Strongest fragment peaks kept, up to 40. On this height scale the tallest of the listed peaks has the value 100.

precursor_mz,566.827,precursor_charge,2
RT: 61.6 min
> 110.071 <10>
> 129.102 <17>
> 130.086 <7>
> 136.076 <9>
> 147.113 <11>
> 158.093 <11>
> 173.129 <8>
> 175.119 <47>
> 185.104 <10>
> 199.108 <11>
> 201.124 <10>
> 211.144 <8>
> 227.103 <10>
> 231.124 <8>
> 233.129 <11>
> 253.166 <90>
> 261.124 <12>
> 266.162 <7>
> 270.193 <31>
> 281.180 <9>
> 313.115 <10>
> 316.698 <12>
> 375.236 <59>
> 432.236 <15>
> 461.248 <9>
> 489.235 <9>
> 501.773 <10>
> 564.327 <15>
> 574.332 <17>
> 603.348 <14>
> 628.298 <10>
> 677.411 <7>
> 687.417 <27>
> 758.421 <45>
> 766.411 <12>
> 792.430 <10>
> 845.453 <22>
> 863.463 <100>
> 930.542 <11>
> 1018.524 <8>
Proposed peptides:
1. LRPYIDSIR	very strong, 99%
Chemical formula: C51H85N15O14
Calculated monoisotopic mass: 1131.6400 Da
Explained intensity: 68%
Bond coverage: 6 of 8
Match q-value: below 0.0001
Protein: 2-C-methyl-D-erythritol 2,4-cyclodiphosphate synthase (ispF, Q8R6E7)
Position in protein: 106-114
Matched peaks: 136.08 is Imm-Y, 158.09 is y1-NH3+, 173.13 is SI-CO internal, 175.12 is y1+, 201.12 is SI internal, 233.13 is PY-CO internal, 253.17 is b2-NH3+, 261.12 is PY internal, 270.19 is b2+, 375.24 is y3+, 432.24 is y7++, 489.24 is PYID internal, 501.77 is y8-NH3++, 603.35 is y5+, 758.42 is b6+, 766.41 is y6+, 845.45 is b7+, 863.46 is y7+
Apparently also in the isolation window: KHLNALPETSNVMLK/3 at m/z 565.65, with 147.11 is y1+, 266.16 is b2+, 564.33 is b5+, 677.41 is b6+, 792.43 is y7+, 1018.52 is y9+

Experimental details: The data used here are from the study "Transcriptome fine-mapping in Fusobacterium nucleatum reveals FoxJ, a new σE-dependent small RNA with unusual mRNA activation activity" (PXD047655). Taxon: Fusobacterium nucleatum subsp. nucleatum ATCC 23726. Experimental condition: strain: ATCC 23726; material: cells; genome: NZ_CP028109.1. Digested with trypsin. Instrument: Orbitrap Fusion, HCD.